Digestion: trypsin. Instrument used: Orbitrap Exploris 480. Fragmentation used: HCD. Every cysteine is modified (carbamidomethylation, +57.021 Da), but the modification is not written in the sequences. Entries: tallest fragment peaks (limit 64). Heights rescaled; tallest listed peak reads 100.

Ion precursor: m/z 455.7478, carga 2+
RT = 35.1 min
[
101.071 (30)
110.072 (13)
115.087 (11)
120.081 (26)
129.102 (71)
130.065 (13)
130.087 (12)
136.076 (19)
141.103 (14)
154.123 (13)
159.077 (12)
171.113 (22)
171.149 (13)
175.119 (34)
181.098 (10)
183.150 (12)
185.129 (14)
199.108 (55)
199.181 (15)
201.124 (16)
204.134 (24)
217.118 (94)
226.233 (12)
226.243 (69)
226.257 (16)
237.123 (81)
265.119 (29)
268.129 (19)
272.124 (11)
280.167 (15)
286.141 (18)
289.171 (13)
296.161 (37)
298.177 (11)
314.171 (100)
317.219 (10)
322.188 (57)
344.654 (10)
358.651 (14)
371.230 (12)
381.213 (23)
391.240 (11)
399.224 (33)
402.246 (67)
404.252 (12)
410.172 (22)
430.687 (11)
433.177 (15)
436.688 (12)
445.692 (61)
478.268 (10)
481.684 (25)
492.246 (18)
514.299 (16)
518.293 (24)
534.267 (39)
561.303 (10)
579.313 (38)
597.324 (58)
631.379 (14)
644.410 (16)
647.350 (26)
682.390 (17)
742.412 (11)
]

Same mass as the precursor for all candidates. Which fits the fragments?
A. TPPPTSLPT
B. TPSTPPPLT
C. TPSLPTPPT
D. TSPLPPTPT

Answer: C (TPSLPTPPT). Matching b and y ions: 3 for A, 2 for B, 6 for C and 3 for D.

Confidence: high, 98%
Identified fragments:
m/z 314.171: y3
m/z 217.118: y2
m/z 597.324: b6
m/z 199.108: b2
m/z 579.313: b6-H2O
m/z 296.161: y3-H2O
m/z 399.224: b4
m/z 381.213: b4-H2O
m/z 171.113: a2
m/z 268.129: b3-H2O
m/z 286.141: b3
m/z 280.167: PSL-H2O internal
m/z 371.230: a4
m/z 298.177: PSL internal
m/z 478.268: b5-H2O
m/z 181.098: b2-H2O